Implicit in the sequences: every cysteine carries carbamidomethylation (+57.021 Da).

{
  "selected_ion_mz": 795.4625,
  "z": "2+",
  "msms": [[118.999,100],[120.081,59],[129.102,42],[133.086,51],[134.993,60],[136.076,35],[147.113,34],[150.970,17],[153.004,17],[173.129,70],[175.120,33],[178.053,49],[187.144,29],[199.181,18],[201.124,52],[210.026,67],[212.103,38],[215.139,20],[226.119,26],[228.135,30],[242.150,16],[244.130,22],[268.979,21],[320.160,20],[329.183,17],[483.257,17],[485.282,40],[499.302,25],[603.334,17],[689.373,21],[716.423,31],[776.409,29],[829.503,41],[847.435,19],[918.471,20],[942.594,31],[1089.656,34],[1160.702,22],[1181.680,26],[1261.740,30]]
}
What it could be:
- SLQTAFIILDEVIK [very high, 99%]
Modifications: none
Mass error: +1.8 ppm
Matched intensity: 38%
Bonds covered: 9 of 13
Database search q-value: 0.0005
Source protein: V-type proton ATPase subunit D (VMA8, P32610)
Residues: 151-164
Termini: one end was not made by the enzyme
Order not fixed by the main ion series: S1-L2, D10-I13
Peak annotations: {"a2": 173.129, "immonium F": 120.081, "b2": 201.124, "y1-H2O": 129.102, "y7": 829.503, "y1": 147.113, "y9": 1089.656, "y8": 942.594, "y6": 716.423, "y11": 1261.740, "y10": 1160.702, "TAF internal": 320.160, "y5": 603.334, "b5-H2O": 483.257, "b3": 329.183}

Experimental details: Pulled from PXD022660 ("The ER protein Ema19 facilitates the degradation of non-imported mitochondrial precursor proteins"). Organisms in this study: Chlamydomonas reinhardtii and Saccharomyces cerevisiae. Recorded for this sample: material: cell lysate; medium: full medium with 2% glucose; extract: GFP-Trap co-immunoprecipitation, on-bead tryptic digest. The proteins underwent trypsin digestion. The mass spectrometer was Q Exactive HF. Fragment peaks have been charge-reduced to 1+ wherever their charge could be determined.